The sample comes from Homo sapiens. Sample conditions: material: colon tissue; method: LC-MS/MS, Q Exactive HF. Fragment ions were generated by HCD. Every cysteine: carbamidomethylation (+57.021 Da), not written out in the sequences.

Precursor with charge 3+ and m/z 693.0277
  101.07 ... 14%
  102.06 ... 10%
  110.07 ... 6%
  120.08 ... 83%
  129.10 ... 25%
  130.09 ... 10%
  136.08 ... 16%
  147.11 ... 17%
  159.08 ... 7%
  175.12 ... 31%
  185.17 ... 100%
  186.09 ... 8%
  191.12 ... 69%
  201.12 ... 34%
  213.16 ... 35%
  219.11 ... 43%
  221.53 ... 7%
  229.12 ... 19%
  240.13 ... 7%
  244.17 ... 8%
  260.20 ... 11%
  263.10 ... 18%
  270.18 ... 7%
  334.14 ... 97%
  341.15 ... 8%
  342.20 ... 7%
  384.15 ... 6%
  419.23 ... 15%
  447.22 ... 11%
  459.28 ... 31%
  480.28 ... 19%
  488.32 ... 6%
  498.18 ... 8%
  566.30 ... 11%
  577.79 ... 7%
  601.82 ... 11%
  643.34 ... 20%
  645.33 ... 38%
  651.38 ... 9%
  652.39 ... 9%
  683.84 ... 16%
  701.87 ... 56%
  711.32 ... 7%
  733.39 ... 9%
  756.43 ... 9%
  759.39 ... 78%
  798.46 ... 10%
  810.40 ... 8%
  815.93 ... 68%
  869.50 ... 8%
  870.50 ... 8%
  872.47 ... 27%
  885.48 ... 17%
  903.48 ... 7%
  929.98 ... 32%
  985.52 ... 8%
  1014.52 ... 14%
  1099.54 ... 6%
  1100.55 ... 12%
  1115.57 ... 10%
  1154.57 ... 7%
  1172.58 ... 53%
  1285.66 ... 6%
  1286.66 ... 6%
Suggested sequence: AFDIIDLSAGGQLTTDQRR
Assignment confidence: 0.99
Also possible: none in contention
Modified residues: none; Calculated monoisotopic mass: 2076.0600 Da; Matched intensity: 59%; Source protein: Ras GTPase-activating-like protein IQGAP1 (IQGAP1, P46940); Organism: Homo sapiens; Neutral mass: 2076.061 Da
Peak assignments:
101.07 imm(Q)
120.08 imm(F)
159.08 int(SA)
175.12 y1
186.09 int(GQ)
191.12 a2
201.12 int(LS)
219.11 b2
229.12 int(DI)
263.10 int(FD)
334.14 b3
342.20 int(DII)
419.23 a4
447.22 b4
459.28 y3
566.30 y10 2+
601.82 y11 2+
645.33 y12 2+
701.87 y13 2+
759.39 y14 2+
815.93 y15 2+
872.47 y16 2+
929.98 y17 2+